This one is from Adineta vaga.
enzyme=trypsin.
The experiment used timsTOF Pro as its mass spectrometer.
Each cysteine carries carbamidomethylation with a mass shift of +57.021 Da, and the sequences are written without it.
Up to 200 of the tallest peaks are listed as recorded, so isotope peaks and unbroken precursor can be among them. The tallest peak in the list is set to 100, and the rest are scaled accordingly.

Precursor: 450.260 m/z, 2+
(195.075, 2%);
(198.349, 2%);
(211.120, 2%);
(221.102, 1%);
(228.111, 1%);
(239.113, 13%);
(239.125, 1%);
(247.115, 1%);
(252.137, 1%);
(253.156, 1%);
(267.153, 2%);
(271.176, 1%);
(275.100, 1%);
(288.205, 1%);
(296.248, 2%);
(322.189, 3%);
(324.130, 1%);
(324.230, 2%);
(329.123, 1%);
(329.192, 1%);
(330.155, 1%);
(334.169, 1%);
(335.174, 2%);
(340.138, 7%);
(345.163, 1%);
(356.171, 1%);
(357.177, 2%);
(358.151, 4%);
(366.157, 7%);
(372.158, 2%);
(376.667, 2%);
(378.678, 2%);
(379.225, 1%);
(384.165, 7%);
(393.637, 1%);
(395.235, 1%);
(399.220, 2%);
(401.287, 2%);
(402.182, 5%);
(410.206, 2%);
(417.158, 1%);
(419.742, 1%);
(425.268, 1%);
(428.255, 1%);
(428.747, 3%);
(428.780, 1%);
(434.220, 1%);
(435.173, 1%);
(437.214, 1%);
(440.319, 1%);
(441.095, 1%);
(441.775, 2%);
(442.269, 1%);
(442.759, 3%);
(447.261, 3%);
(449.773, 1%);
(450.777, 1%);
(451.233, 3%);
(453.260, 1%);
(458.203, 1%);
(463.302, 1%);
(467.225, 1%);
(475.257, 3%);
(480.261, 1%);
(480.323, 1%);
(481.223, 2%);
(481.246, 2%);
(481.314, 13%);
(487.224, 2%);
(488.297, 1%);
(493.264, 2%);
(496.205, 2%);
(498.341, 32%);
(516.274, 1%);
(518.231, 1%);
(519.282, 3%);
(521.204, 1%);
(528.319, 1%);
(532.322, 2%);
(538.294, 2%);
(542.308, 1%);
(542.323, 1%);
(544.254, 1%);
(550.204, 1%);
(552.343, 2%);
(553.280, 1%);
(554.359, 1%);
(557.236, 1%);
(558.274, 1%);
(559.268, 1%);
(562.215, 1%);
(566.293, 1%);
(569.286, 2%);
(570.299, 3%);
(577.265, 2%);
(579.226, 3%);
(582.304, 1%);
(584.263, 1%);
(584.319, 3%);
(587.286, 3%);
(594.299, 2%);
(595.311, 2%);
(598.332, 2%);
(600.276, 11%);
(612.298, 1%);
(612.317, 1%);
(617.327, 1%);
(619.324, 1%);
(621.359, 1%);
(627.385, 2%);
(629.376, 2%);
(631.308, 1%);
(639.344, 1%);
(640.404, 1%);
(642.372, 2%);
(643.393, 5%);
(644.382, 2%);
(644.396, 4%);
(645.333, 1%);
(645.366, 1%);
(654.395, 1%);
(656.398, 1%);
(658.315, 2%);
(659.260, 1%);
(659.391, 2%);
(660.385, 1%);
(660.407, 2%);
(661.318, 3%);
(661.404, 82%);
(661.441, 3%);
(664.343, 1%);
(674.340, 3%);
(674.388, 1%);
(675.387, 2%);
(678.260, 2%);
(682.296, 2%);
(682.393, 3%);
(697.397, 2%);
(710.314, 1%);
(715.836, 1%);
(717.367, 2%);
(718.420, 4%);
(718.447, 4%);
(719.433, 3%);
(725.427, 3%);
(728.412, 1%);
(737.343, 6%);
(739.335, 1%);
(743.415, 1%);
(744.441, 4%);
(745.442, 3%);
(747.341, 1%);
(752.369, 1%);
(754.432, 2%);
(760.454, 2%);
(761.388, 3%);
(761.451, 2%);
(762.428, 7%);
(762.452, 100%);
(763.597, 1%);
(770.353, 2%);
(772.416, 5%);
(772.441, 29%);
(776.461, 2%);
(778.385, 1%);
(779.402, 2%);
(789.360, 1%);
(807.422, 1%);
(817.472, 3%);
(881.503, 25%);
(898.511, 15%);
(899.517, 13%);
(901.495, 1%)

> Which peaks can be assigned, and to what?
- y2, 288.205
- y3, 401.287
- y4, 498.341
- y5, 661.404
- y6, 762.452
- b2, 239.113
- b3, 402.182
- b5, 612.317
- y2-NH3, 271.176
- y4-NH3, 481.314
- y5-NH3, 644.382
- y6-H2O, 744.441
- b2-H2O, 221.102
- b3-H2O, 384.165
- b4-H2O, 481.223
- b5-H2O, 594.299
- a2, 211.120
- a5, 584.319
- precursor, 899.517
- internal-PLI, 324.230
- internal-TYPL, 475.257
- y6-H2O M+1, 745.442

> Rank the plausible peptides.
HTYPLIR (95%)